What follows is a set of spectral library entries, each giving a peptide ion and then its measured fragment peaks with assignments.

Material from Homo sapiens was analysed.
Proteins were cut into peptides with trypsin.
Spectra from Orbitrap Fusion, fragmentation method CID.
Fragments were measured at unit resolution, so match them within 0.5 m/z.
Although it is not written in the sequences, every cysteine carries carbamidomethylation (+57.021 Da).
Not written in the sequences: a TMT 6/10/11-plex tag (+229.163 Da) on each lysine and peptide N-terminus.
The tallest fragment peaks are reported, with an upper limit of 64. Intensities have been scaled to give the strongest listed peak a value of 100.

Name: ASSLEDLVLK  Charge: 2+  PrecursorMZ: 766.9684
376.5 : 20 "y1+"
463.5 : 29
465.0 : 11
473.6 : 9 "y6++"
489.7 : 10 "y2+"
544.6 : 5
552.4 : 5
553.6 : 5
576.5 : 11
577.7 : 5
588.9 : 9
619.3 : 4
652.6 : 4
660.2 : 10
687.5 : 6
690.5 : 5
691.5 : 4
692.6 : 4
693.6 : 5
701.9 : 36 "y4+"
707.2 : 5
717.7 : 7 "b5+"
722.2 : 5
731.2 : 12
742.3 : 7
746.0 : 9
749.9 : 7
781.7 : 5
783.9 : 19
788.3 : 21
793.9 : 9
795.6 : 6
797.8 : 9
801.3 : 22
811.9 : 11
814.3 : 6
816.6 : 34 "y5+"
827.2 : 6
829.3 : 5
832.4 : 19 "b6+"
833.7 : 10
838.2 : 42
842.5 : 16
844.2 : 16
856.9 : 5
864.4 : 20
881.8 : 6
885.2 : 5
913.5 : 5
935.6 : 6
945.8 : 11 "y6+ or b7+"
970.8 : 7
973.9 : 4
1006.7 : 9
1012.7 : 43
1038.6 : 6
1044.4 : 15
1047.4 : 8
1050.4 : 100
1085.1 : 6
1088.1 : 11
1103.8 : 5
1105.6 : 8
1375.7 : 6
Match confidence: almost certain, 99%

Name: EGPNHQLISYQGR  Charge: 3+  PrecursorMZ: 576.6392
355.1 : 4
359.3 : 4 "b1+"
360.6 : 8
368.9 : 11
374.0 : 6
376.3 : 6
382.9 : 22 "b5++"
391.5 : 22
432.7 : 8
438.4 : 25
446.9 : 100 "b6++"
452.2 : 5
473.9 : 13 "y8-H2O++"
475.7 : 10
481.0 : 6
489.4 : 10
494.9 : 23
503.5 : 63 "b7++"
508.9 : 6
523.3 : 9 "y4+"
530.4 : 4
532.3 : 5
533.7 : 4
537.7 : 8
541.5 : 14
544.8 : 35
545.9 : 9
547.1 : 22
548.6 : 4
550.4 : 13
551.3 : 22
552.7 : 5
553.7 : 4
555.3 : 17
556.8 : 6
558.4 : 11
559.1 : 7
560.0 : 25 "b8++"
561.4 : 4
562.4 : 9
565.2 : 41
567.7 : 22
571.0 : 30 "prec-H2O+++"
594.4 : 4
595.0 : 4
603.3 : 4 "b9++"
610.3 : 33 "y5+"
611.4 : 7 "y5+ isotope"
627.5 : 22
633.3 : 6
675.8 : 4
676.9 : 4
685.5 : 5
712.7 : 7
713.4 : 5
723.3 : 44 "y6+"
724.5 : 11 "y6+ isotope"
747.3 : 5 "b5-NH3+"
748.5 : 5
762.8 : 5
764.4 : 17 "b5+"
836.3 : 40 "y7+"
837.4 : 11 "y7+ isotope"
964.3 : 10
Match confidence: almost certain, 99%

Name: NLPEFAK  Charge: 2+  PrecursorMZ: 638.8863
230.2 : 12
316.2 : 5 "a1+"
344.2 : 41 "b1+"
345.1 : 3
376.3 : 15 "y1+"
429.4 : 25 "a2+ or y2-H2O+"
433.4 : 7
444.3 : 17
447.3 : 8 "y2+"
457.3 : 51 "b2+"
458.3 : 6 "b2+ isotope"
489.4 : 4
549.4 : 3
560.1 : 4
561.4 : 8
574.3 : 6
579.7 : 6
594.3 : 18 "y3+"
595.5 : 5 "y3+ isotope"
599.0 : 11
604.0 : 4
607.0 : 17
611.2 : 3
612.3 : 4
613.4 : 3
615.8 : 4
617.4 : 8
618.6 : 12
621.0 : 11
623.1 : 20
627.2 : 8
628.1 : 7
630.2 : 38 "prec-H2O++"
632.3 : 3
645.2 : 4
683.2 : 13 "b4+"
697.0 : 4
703.3 : 4
716.3 : 5
723.2 : 5
741.3 : 15
744.4 : 7
750.4 : 5
758.1 : 4
759.3 : 3
798.5 : 8
799.4 : 11
800.2 : 5
802.2 : 4
819.7 : 5
820.6 : 100 "y5+"
830.3 : 6 "b5+"
833.4 : 20
834.5 : 4
901.6 : 10 "b6+"
919.2 : 3
933.3 : 15
1047.3 : 8
1118.3 : 9
1119.3 : 17
1120.3 : 9
1121.3 : 14
1122.4 : 14
1123.5 : 4
Match confidence: almost certain, 99%

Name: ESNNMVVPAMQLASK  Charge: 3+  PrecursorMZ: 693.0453
376.4 : 21 "y1+"
377.4 : 3 "y1+ isotope"
427.4 : 5
428.3 : 7 "b2-H2O+"
453.1 : 8
463.4 : 21 "y2+"
464.4 : 3 "y2+ isotope"
475.3 : 3
489.5 : 5 "y7++"
498.4 : 3
502.7 : 6
529.1 : 4
534.5 : 24 "y3+"
538.1 : 22 "y8++"
541.3 : 4
558.6 : 3
577.3 : 3
586.4 : 5
587.5 : 3
612.2 : 8
629.6 : 3
634.1 : 6
638.8 : 7
647.4 : 6 "y4+"
652.1 : 8 "b10++"
657.7 : 8
659.3 : 3
660.5 : 3
662.2 : 3
665.8 : 5
666.8 : 100
672.1 : 24
675.2 : 7
678.6 : 3
681.4 : 12
684.2 : 5
699.3 : 4
702.5 : 3 "y11++"
703.3 : 3
716.0 : 5
736.7 : 3
743.8 : 5
771.6 : 3
772.6 : 50 "b12++"
780.0 : 3
793.3 : 5
798.4 : 3
799.4 : 3
805.2 : 4
808.1 : 39 "b13++"
842.5 : 5
844.6 : 3
851.7 : 25 "b14++"
871.3 : 3
872.1 : 3
887.7 : 17
904.5 : 10 "b6+"
936.9 : 12
990.7 : 3
1003.3 : 34 "b7+"
1004.5 : 9
1038.1 : 2
1074.3 : 6
1075.5 : 3
Match confidence: almost certain, 99%

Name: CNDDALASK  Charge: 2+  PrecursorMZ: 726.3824
230.2 : 15
376.3 : 17 "y1+"
377.2 : 6 "y1+ isotope"
378.2 : 6
390.2 : 10 "b1+"
463.3 : 25 "y2+"
479.2 : 6
490.4 : 5
504.2 : 8 "b2+"
522.3 : 6
534.4 : 27 "y3+"
550.3 : 8
576.0 : 5
584.9 : 7
592.3 : 5
618.2 : 7
619.2 : 81 "b3+"
620.2 : 13 "b3+ isotope"
637.2 : 16
647.5 : 19 "y4+"
648.6 : 5 "y4+ isotope"
655.3 : 5
662.2 : 7
673.1 : 6
680.8 : 12
682.4 : 5
685.4 : 5
694.4 : 24
695.9 : 5
700.1 : 15
703.9 : 6
704.8 : 15
706.6 : 9
708.6 : 27
709.9 : 6
710.8 : 5
711.8 : 9
714.4 : 11
717.4 : 52 "prec-H2O++"
718.4 : 100 "y5+"
719.7 : 6
734.5 : 60
805.2 : 17 "b5+"
833.5 : 73 "y6+"
860.4 : 5
890.2 : 7
918.2 : 24
919.4 : 5
948.3 : 7
989.4 : 28 "b7+"
1008.0 : 6
1009.0 : 6
1010.1 : 5
1062.3 : 13
1076.2 : 9
1094.2 : 8
1222.3 : 11
1276.4 : 5
1277.4 : 7
1293.4 : 14
1294.4 : 35
1295.4 : 24
1296.4 : 27
1297.4 : 23
Match confidence: almost certain, 99%